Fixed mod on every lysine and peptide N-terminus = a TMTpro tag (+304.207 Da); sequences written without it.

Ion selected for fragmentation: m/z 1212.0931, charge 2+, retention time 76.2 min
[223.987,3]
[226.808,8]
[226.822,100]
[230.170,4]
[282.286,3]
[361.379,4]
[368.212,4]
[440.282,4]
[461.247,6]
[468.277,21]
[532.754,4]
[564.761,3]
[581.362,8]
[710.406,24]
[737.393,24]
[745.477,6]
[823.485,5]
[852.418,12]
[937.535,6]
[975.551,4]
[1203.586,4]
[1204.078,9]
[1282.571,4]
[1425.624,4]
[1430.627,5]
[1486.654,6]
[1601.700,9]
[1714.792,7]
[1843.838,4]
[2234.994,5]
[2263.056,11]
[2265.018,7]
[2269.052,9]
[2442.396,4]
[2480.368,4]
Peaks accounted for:
y4+: 461.247
y6+: 737.393
y7+: 852.418
y11+: 1282.571
y13+: 1486.654
b1+: 468.277
b2+: 581.362
b3+: 710.406
b4+: 823.485
b5+: 937.535
a1+: 440.282
p-NH3++: 1203.586
p-NH3++ M+1: 1204.078
Candidates:
#1 YLEINGFNSNDDYINTAR (prob. 99%)
Calculated mass: 2422.1726 Da
Precursor mass error: -0.4 ppm
Bonds covered: 9 of 17
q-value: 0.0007
Order not shown by the fragments: G6-F7, N8-D11, Y13-I14, N15-R18

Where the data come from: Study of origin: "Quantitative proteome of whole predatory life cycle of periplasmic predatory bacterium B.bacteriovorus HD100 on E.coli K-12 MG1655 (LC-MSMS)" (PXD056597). organism=Bdellovibrio bacteriovorus HD100. The sample was digested using trypsin. Spectra from Orbitrap Fusion Lumos.